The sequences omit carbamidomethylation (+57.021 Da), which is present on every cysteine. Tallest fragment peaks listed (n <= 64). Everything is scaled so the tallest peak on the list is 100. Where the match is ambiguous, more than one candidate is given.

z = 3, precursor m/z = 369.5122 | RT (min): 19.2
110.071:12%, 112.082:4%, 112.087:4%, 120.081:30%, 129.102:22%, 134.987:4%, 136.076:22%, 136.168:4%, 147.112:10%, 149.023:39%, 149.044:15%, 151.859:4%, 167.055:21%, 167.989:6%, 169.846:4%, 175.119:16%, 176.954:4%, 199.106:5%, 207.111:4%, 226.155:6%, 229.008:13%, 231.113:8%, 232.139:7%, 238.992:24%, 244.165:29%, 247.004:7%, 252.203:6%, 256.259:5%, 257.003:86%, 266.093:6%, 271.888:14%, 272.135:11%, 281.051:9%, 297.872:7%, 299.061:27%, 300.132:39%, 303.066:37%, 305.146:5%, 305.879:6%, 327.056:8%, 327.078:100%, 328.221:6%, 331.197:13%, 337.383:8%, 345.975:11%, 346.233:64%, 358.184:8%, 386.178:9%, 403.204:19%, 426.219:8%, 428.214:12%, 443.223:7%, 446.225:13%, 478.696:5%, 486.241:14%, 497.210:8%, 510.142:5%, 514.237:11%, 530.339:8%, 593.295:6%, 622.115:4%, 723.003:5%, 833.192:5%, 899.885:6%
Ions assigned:
y1	147.112
y2	244.165
y3	331.197
y4	446.225
y5	593.295
b2	272.135
b3	386.178
b4	514.237
y1-18	129.102
y2-18	226.155
y4-18	428.214
b4-17	497.210
a3	358.184
a4	486.241
imm R-17	112.087
imm F	120.081
Peptide call: RDNQFDSPK (99%)
Mods: none | Theoretical neutral mass: 1105.5152 Da | Precursor mass error: -0.4 ppm | Cleavages seen: 7 of 8 | Protein match: Insulin receptor substrate 4 (IRS4, O14654) | Neutral mass: 1105.515 Da | Stretches of unproven order: R1-D2

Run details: This one is from Homo sapiens. The study examines how casein kinase 1 epsilon (CK1ε) controls the conformation of Dishevelled-3 (DVL3) in the Wnt pathway. For mass spectrometry, FLAG-DVL3 was overexpressed in HEK293 cells with or without the studied kinase, immunoprecipitated and gel-separated, and the DVL3 band was analysed for protein identification and phosphosites. Proteins were proteolysed with trypsin. Fragmentation technique: HCD.